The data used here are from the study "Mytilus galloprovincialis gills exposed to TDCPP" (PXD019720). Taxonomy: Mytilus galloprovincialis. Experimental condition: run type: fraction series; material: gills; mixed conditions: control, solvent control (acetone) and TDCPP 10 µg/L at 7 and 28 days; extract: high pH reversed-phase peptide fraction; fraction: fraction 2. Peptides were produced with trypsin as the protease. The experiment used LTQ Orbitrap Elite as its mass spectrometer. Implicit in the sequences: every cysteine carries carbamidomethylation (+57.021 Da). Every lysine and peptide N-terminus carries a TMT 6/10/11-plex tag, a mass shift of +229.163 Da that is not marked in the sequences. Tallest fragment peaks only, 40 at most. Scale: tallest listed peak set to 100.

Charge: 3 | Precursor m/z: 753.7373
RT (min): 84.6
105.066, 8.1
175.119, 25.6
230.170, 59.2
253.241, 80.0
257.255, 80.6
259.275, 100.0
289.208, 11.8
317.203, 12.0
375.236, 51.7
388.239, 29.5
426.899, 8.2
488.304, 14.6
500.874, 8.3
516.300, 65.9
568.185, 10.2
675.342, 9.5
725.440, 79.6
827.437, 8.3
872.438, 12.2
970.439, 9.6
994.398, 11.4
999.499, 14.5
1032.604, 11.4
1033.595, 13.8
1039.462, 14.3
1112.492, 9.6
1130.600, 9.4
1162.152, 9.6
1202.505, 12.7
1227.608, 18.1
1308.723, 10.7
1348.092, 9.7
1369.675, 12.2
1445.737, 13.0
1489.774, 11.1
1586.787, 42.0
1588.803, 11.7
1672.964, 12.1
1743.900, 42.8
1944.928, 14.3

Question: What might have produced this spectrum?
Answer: SAQPEEQLDKANDISR
Posterior probability: 99%

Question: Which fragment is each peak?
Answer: y1 at 175.119; y3 at 375.236; y6 at 675.342; y7 at 1032.604; y13 at 1743.900; b1 at 317.203; b2 at 388.239; b3 at 516.300; b7 at 999.499; b9 at 1227.608; y8-NH3 at 1130.600; a1 at 289.208; a3 at 488.304; tag ion at 230.170

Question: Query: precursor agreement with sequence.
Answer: m/z calculated: 753.7376. Resulting error: -0.3 ppm.

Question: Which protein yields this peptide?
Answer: Nesprin-1 (MGAL_10B092269, A0A8B6GHV0), residues 1492 to 1507.